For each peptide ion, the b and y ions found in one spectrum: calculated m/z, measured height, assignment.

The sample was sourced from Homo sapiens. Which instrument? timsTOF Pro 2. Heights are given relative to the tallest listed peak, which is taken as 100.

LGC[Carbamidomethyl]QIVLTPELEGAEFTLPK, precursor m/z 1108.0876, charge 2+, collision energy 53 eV
[459.20, 43%] b4
[572.29, 48%] b5
[671.35, 62%] b6
[784.44, 100%] b7
[862.47, 40%] y8
[885.49, 52%] b8
[991.51, 62%] y9
[1104.59, 31%] y10
[1330.69, 14%] y12
[1431.74, 14%] y13
[1643.89, 33%] y15

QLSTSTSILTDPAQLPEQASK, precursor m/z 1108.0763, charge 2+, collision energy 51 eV
[430.23, 100%] b4
[517.26, 65%] b5
[618.31, 89%] b6
[659.34, 68%] y6
[705.34, 55%] b7
[818.43, 54%] b8
[900.48, 39%] y8
[931.51, 38%] b9
[1032.56, 14%] b10
[1068.57, 51%] y10
[1147.58, 29%] b11
[1183.60, 52%] y11
[1284.64, 33%] y12
[1315.67, 33%] b13
[1397.73, 36%] y13

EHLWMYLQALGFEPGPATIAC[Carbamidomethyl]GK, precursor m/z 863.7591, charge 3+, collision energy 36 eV
[409.22, 47%] y8^2+
[430.69, 28%] b6^2+
[435.20, 31%] y4
[486.25, 100%] y10^2+
[487.23, 47%] b7^2+
[548.29, 35%] y5
[550.77, 75%] y11^2+
[551.26, 46%] b8^2+
[586.78, 49%] b9^2+
[649.33, 34%] y6
[671.83, 45%] b11^2+
[697.31, 65%] b5
[709.36, 39%] y14^2+
[744.88, 54%] y15^2+
[745.37, 31%] b12^2+
[809.89, 38%] b13^2+
[817.42, 30%] y8
[858.42, 17%] b14^2+
[860.38, 21%] b6
[865.45, 48%] y17^2+
[874.45, 55%] y9
[971.50, 42%] y10
[973.46, 35%] b7
[1100.54, 40%] y11
[1101.52, 10%] b8
[1113.56, 25%] b20^2+
[1172.56, 27%] b9
[1247.61, 26%] y12
[1304.63, 47%] y13
[1417.71, 18%] y14

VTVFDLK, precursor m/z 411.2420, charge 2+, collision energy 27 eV
[260.20, 57%] y2
[375.22, 80%] y3
[522.29, 82%] y4
[621.36, 30%] y5
[722.41, 100%] y6